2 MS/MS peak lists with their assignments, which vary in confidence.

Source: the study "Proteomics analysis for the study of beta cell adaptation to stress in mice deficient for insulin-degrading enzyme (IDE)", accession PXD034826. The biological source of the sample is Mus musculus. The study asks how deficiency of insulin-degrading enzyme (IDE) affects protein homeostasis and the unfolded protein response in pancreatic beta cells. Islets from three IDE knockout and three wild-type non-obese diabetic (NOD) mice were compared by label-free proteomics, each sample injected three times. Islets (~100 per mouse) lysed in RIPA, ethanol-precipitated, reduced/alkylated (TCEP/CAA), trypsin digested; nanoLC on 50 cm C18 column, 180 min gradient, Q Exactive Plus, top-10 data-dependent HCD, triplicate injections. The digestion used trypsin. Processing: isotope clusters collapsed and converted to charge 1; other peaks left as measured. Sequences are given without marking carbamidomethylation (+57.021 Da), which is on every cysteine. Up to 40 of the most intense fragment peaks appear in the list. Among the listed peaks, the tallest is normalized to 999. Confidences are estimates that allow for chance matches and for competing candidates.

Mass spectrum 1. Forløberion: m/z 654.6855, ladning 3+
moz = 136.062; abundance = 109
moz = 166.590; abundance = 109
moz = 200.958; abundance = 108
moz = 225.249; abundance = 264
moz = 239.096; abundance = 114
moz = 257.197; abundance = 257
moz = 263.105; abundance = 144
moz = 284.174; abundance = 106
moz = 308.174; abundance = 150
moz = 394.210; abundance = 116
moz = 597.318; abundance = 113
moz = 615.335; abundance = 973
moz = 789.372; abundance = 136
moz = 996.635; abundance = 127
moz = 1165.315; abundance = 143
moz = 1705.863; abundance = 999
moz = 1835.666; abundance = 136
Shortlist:
1) KKPPQQQQQQQPPHHK [60%]
Observed mass: 1961.035 Da
Identified fragments: 257.197: b2, 284.174: y2, 308.174: y5++, 615.335: y5, 1705.863: y14

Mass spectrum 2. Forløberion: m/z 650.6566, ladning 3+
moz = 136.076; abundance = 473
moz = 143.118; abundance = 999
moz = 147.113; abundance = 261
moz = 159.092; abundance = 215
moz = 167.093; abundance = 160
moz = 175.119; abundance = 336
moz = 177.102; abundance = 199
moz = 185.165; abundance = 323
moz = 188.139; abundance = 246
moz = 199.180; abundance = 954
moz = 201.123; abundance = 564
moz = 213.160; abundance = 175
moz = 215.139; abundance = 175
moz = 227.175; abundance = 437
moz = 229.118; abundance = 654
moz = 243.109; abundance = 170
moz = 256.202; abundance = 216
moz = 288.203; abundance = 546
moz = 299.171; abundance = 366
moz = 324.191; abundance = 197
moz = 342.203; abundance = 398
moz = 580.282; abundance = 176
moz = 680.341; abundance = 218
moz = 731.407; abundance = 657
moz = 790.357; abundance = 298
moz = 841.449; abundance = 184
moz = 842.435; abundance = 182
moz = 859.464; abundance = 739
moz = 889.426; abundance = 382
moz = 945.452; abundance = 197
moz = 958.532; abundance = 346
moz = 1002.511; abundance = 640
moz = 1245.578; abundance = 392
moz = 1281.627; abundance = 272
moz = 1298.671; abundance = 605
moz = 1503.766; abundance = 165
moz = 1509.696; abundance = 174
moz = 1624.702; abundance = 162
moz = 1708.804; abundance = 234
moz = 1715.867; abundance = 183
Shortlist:
1) IIVDTYGGWGAHGGGAFSGK [90%]
Modifications: none; Intensity explained: 26%; Backbone bonds with an ion: 7 of 19; Observed mass: 1948.948 Da
Identified fragments: 136.076: imm Y, 147.113: y1, 159.092: imm W, 199.180: a2, 227.175: b2, 243.109: internal-GGGA, 680.341: y8, 945.452: y11, 1245.578: y14, 1509.696: y16, 1624.702: y17